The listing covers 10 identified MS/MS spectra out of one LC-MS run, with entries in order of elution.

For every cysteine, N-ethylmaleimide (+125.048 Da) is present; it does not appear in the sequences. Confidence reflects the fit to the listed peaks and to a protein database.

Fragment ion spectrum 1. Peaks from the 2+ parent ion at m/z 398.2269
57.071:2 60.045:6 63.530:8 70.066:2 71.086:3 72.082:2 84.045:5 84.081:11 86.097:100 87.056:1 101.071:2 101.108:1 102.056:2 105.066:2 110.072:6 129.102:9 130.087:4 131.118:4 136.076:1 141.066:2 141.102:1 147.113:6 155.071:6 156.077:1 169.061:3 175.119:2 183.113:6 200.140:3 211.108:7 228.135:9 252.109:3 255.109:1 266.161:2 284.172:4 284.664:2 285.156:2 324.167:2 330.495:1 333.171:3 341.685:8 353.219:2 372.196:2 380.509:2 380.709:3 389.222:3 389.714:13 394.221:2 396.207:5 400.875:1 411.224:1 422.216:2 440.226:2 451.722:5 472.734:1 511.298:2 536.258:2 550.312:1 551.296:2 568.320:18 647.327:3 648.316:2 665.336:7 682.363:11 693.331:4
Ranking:
1) LNGINHK | high, 98%
Matched peaks:
147.113 y1
284.172 y2
511.298 y4
568.320 y5
284.664 y5++
682.363 y6
341.685 y6++
228.135 b2
285.156 b3
129.102 y1-H2O
130.087 y1-NH3
266.161 y2-H2O
551.296 y5-NH3
665.336 y6-NH3
333.171 y6-NH3++
211.108 b2-NH3
200.140 a2
389.222 precursor-H2O++
389.714 precursor-NH3++
252.109 int(NH)
422.216 int(GINH)
84.081 imm(K-NH3)
86.097 imm(L/I)
87.056 imm(N)
101.108 imm(K)
110.072 imm(H)

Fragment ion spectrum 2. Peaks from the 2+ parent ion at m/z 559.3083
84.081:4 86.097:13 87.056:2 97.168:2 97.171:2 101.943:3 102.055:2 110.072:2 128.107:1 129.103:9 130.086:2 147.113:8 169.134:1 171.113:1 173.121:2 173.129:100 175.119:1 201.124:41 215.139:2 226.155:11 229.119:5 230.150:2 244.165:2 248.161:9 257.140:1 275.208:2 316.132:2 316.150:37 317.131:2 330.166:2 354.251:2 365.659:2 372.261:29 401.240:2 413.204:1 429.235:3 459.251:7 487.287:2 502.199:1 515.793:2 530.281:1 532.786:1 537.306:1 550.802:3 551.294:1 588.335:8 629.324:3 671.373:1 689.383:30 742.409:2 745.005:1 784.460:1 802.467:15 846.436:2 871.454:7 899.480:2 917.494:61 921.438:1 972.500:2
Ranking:
1) SIDITTDPKK | high, 99%
Species: Drosophila melanogaster
Matched peaks:
147.113 y1
275.208 y2
372.261 y3
487.287 y4
588.335 y5
689.383 y6
802.467 y7
917.494 y8
459.251 y8++
515.793 y9++
201.124 b2
316.150 b3
429.235 b4
530.281 b5
129.103 y1-H2O
130.086 y1-NH3
354.251 y3-H2O
671.373 y6-H2O
784.460 y7-H2O
899.480 y8-H2O
173.129 a2
401.240 a4
215.139 int(IT)
226.155 int(PK)
229.119 int(ID)
330.166 int(DIT)
84.081 imm(K-NH3)
86.097 imm(L/I)
Probable second peptide in the scan: RTEIELETK, charge 2, m/z 559.81; its peaks: y2 248.161, b5 629.324, b6 742.409, b7 871.454, b8 972.500

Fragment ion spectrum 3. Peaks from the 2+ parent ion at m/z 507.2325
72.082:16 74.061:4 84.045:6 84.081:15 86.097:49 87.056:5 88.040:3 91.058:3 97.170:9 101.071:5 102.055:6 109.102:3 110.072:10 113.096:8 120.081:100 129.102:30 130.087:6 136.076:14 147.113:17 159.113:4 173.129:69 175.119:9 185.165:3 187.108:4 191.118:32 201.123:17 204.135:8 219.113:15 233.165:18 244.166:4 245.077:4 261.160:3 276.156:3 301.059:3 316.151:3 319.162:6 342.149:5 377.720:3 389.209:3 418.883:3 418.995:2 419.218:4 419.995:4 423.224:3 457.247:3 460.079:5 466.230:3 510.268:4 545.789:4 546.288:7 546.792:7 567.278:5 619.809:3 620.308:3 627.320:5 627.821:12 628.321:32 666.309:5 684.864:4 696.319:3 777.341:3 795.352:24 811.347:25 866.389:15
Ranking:
1) FAEDQFEK | high, 99%
Species: Drosophila melanogaster
Matched peaks:
147.113 y1
276.156 y2
423.224 y3
666.309 y5
795.352 y6
866.389 y7
219.113 b2
129.102 y1-H2O
130.087 y1-NH3
777.341 y6-H2O
191.118 a2
84.045 imm(E-H2O)
84.081 imm(K-NH3)
88.040 imm(D)
101.071 imm(Q)
102.055 imm(E)
120.081 imm(F)

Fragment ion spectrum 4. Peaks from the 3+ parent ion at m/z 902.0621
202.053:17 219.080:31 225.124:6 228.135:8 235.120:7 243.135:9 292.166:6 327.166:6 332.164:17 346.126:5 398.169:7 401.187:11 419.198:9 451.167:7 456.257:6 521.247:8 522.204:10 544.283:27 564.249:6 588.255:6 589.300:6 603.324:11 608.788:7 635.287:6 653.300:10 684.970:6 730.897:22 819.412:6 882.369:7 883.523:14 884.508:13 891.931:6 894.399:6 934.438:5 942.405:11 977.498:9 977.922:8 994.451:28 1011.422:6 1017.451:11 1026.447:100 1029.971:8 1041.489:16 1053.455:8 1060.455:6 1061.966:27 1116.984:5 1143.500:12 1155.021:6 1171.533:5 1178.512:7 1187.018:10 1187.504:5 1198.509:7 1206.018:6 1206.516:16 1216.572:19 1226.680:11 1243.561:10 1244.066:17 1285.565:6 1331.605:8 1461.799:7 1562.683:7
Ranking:
1) AM(+15.99)LSYAPAGTYNYDEPM(+15.99)GHGTGNVR | fairly high, 90%
Species: Drosophila melanogaster
Matched peaks:
603.324 y6
1041.489 y10
521.247 y10++
1285.565 y12
1562.683 y14
942.405 y17++
977.922 y18++
1026.447 y19++
1061.966 y20++
1143.500 y21++
1187.018 y22++
1243.561 y23++
219.080 b2
332.164 b3
419.198 b4
653.300 b6
977.498 y10-CH4SO
994.451 y19-CH4SO++
1017.451 y19-H2O++
1029.971 y20-CH4SO++
1053.455 y20-NH3++
1155.021 y22-CH4SO++
1178.512 y22-NH3++
401.187 b4-H2O
564.249 b5-H2O
589.300 b6-CH4SO
635.287 b6-H2O
327.166 int(PAGT)
1244.066 y23++ 13C

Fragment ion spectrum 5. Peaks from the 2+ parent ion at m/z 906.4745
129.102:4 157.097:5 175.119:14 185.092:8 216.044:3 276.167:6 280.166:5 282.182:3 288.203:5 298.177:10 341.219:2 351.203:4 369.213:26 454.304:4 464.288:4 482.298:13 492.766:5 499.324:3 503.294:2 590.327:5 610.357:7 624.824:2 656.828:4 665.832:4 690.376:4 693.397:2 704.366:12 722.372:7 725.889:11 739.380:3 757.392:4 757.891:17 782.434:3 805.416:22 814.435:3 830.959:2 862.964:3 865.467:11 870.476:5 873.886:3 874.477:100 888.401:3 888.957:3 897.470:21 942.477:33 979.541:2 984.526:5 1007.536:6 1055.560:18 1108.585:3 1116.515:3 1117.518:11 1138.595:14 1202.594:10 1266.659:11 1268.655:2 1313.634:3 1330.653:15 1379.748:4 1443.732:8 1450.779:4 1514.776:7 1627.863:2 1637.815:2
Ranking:
1) SPIALQM(+15.99)LHTNSNITR | high, 99%
Matched peaks:
175.119 y1
276.167 y2
503.294 y4
590.327 y5
704.366 y6
805.416 y7
942.477 y8
1055.560 y9
1202.594 y10
1330.653 y11
665.832 y11++
1443.732 y12
722.372 y12++
1514.776 y13
757.891 y13++
1627.863 y14
814.435 y14++
862.964 y15++
185.092 b2
298.177 b3
369.213 b4
482.298 b5
610.357 b6
757.392 b7
870.476 b8
1007.536 b9
1108.585 b10
1138.595 y10-CH4SO
1266.659 y11-CH4SO
1313.634 y11-NH3
656.828 y11-H2O++
1379.748 y12-CH4SO
690.376 y12-CH4SO++
1450.779 y13-CH4SO
725.889 y13-CH4SO++
782.434 y14-CH4SO++
830.959 y15-CH4SO++
280.166 b3-H2O
351.203 b4-H2O
464.288 b5-H2O
693.397 b7-CH4SO
739.380 b7-H2O
157.097 a2
341.219 a4
454.304 a5
979.541 a9
874.477 precursor-CH4SO++
897.470 precursor-H2O++
282.182 int(PIA)

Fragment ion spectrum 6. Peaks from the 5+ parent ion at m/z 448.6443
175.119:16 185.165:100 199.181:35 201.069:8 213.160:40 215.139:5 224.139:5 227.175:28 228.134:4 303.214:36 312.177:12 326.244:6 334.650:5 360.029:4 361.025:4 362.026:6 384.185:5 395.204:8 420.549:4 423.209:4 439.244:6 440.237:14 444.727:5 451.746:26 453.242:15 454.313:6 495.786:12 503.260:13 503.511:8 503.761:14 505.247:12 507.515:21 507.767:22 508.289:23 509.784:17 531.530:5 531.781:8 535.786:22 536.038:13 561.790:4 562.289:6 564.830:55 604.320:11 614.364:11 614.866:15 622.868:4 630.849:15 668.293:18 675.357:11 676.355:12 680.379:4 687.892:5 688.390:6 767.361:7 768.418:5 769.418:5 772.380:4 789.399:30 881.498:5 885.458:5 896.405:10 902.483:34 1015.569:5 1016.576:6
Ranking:
1) VLWRPLTNHLLEVCQHR | high, 99%
Species: Drosophila melanogaster
Matched peaks:
175.119 y1
312.177 y2
440.237 y3
668.293 y4
334.650 y4++
767.361 y5
384.185 y5++
896.405 y6
505.247 y7++
561.790 y8++
420.549 y9+++
562.289 y13+++
676.355 y15+++
213.160 b2
423.209 y3-NH3
185.165 a2

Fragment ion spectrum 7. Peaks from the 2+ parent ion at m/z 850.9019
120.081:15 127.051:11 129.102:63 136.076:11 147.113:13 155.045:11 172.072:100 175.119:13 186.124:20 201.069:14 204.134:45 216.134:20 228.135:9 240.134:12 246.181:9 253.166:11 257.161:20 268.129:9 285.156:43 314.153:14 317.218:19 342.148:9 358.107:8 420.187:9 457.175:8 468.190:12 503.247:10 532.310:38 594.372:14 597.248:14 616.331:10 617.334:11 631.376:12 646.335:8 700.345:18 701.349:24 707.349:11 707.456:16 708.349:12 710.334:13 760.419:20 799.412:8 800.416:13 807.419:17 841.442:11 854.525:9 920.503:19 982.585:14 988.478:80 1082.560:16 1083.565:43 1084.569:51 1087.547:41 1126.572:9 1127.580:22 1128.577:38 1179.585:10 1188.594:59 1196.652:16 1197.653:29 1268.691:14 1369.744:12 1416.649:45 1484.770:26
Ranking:
1) GNLCTVCEVSQIGK | high, 99%
Species: Drosophila melanogaster
Matched peaks:
147.113 y1
204.134 y2
317.218 y3
532.310 y5
631.376 y6
760.419 y7
988.478 y8
1087.547 y9
1188.594 y10
1416.649 y11
172.072 b2
285.156 b3
129.102 y1-H2O
186.124 y2-H2O
155.045 b2-NH3
268.129 b3-NH3
257.161 a3
228.135 int(NL)
314.153 int(LC-CO)
342.148 int(LC)
358.107 int(CE)
457.175 int(VCE)

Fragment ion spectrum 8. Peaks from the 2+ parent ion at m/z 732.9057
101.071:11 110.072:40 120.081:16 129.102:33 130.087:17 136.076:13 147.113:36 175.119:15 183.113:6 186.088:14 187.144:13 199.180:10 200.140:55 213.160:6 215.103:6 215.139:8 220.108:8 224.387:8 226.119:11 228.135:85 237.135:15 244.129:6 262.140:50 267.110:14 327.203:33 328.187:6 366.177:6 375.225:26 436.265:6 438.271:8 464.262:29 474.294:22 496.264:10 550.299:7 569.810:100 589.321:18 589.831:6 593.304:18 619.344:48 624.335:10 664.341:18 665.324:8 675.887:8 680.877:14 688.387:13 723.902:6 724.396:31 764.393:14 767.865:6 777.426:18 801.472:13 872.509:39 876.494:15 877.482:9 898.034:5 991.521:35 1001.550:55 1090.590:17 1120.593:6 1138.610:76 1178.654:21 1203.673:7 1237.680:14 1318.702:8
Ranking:
1) NLVHEALVDVLDK | high, 99%
Species: Drosophila melanogaster
Matched peaks:
147.113 y1
262.140 y2
375.225 y3
474.294 y4
589.321 y5
688.387 y6
801.472 y7
872.509 y8
1001.550 y9
1138.610 y10
569.810 y10++
1237.680 y11
619.344 y11++
675.887 y12++
228.135 b2
327.203 b3
464.262 b4
593.304 b5
664.341 b6
777.426 b7
876.494 b8
991.521 b9
496.264 b9++
1090.590 b10
1203.673 b11
1318.702 b12
129.102 y1-H2O
130.087 y1-NH3
244.129 y2-H2O
1120.593 y10-H2O
200.140 a2
436.265 a4
723.902 precursor-H2O++
724.396 precursor-NH3++
213.160 int(LV)
215.103 int(VD)
237.135 int(VH)
267.110 int(HE)
328.187 int(LVD)
366.177 int(VHE)
110.072 imm(H)

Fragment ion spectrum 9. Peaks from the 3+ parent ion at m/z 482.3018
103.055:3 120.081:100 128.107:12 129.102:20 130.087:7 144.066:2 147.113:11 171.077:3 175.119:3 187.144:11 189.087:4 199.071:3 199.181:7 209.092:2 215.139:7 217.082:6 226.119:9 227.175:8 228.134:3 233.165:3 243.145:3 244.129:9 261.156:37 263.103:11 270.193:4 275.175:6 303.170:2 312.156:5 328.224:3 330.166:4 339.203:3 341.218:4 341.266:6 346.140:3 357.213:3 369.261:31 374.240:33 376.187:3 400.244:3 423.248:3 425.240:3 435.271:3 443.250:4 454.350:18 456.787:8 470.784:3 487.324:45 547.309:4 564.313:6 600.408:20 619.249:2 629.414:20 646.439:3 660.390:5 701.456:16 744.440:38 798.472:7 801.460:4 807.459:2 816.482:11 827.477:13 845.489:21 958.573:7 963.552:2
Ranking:
1) RIVLFDTLLLNK | fairly high, 95%
2) RIVIFDTLLLNK | very low, 5%
Matched peaks for the first candidate:
147.113 y1
261.156 y2
374.240 y3
487.324 y4
600.408 y5
701.456 y6
816.482 y7
963.552 y8
270.193 b2
369.261 b3
629.414 b5
744.440 b6
845.489 b7
423.248 b7++
958.573 b8
129.102 y1-H2O
130.087 y1-NH3
243.145 y2-H2O
244.129 y2-NH3
357.213 y3-NH3
798.472 y7-H2O
233.165 b4-NH3++
827.477 b7-H2O
470.784 b8-H2O++
341.266 a3
187.144 int(TL-CO)
189.087 int(DT-CO)
199.071 int(DT-H2O)
199.181 int(LL-CO)
215.139 int(TL)
217.082 int(DT)
227.175 int(LL)
228.134 int(LN)
263.103 int(FD)
312.156 int(DTL-H2O)
328.224 int(TLL)
330.166 int(DTL)
341.218 int(LLN)
376.187 int(LFD)
443.250 int(DTLL)
120.081 imm(F)

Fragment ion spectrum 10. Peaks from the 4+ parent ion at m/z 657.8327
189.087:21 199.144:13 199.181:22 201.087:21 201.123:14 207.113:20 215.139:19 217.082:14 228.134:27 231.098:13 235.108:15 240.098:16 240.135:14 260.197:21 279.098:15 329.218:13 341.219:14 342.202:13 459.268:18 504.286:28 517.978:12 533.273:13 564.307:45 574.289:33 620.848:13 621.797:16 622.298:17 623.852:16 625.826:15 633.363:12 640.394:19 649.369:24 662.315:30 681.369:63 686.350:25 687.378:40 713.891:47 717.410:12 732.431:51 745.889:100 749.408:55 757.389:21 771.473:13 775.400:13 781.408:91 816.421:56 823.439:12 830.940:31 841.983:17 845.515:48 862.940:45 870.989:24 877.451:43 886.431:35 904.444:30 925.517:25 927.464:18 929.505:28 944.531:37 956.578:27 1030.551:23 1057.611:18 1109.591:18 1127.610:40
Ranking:
1) ELKEGFAEYAEDVVRQM(+15.99)LPM(+15.99)LK | fairly high, 90%
Species: Drosophila melanogaster
Matched peaks:
260.197 y2
504.286 y4
623.852 y10++
681.369 y11++
745.889 y12++
781.408 y13++
862.940 y14++
927.464 y15++
775.400 b7
904.444 b8
649.369 y11-CH4SO++
713.891 y12-CH4SO++
749.408 y13-CH4SO++
830.940 y14-CH4SO++
686.350 b6-H2O
757.389 b7-H2O
886.431 b8-H2O
215.139 a2
Probable second peptide in the scan: YKDLLVLPTLELDNGLR, charge 3, m/z 658.04; its peaks: y4 459.268, b5 633.363, y6 687.378, b6 732.431, y7 816.421, b7 845.515, y8 929.505, y9 1030.551, y10 1127.610

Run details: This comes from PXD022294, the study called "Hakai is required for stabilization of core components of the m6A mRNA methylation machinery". organism=Drosophila melanogaster. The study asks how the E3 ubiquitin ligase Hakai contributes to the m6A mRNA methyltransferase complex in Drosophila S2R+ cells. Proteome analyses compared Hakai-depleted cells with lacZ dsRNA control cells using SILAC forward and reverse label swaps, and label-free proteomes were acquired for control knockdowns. Experimental condition: strain: S2R+; material: cells; genotype: control knockdown (lacZ dsRNA). The sample was digested using trypsin. Note that the data were acquired on Q Exactive Plus with HCD fragmentation.